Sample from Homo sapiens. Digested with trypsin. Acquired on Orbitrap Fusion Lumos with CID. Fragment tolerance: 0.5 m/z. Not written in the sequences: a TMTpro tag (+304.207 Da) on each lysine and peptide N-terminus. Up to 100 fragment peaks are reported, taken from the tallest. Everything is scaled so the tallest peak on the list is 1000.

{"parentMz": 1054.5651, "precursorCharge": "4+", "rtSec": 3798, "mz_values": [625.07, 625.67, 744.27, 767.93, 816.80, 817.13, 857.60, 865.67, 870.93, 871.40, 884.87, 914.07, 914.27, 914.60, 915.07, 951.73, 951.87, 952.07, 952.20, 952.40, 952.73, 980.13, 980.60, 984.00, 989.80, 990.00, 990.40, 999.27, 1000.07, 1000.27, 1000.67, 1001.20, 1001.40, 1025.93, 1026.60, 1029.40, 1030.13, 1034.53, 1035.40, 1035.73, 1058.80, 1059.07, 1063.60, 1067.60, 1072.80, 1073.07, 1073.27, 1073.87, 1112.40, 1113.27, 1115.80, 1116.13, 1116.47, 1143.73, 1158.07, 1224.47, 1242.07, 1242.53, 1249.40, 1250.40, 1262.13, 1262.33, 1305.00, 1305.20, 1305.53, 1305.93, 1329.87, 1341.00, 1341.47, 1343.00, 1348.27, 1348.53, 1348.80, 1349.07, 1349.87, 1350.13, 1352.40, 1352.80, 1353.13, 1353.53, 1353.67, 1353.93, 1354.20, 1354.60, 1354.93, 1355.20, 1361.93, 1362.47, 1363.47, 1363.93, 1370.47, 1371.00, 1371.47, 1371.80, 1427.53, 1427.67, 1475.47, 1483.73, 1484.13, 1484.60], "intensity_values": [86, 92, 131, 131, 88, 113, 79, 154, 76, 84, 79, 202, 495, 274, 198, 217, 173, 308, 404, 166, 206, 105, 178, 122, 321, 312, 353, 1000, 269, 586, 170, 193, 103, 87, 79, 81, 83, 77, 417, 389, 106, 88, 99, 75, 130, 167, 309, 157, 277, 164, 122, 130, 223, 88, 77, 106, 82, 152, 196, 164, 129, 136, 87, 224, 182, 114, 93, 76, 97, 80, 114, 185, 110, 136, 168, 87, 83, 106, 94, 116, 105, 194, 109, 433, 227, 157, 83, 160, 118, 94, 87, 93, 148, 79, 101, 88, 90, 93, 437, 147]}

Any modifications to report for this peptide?
None to report.

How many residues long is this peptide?
27 residues.

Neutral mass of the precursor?
Taking the proton mass 1.00728 off the m/z and then multiplying by 4 gives 4214.231 Da.

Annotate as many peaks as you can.
999.27 (y8), 1112.40 (y9), 1249.40 (y10), 1362.47 (y11), 884.87 (y14++), 1224.47 (b13++), 1370.47 (b15++), 914.27 (b15+++), 952.07 (b16+++), 1484.13 (b17++), 989.80 (b17+++), 1035.40 (b18+++), 1113.27 (y9 isotope), 1250.40 (y10 isotope), 1363.47 (y11 isotope)

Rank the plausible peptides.
ADNKFNKEQQNAFYEILHLPNLNEEQR (strong)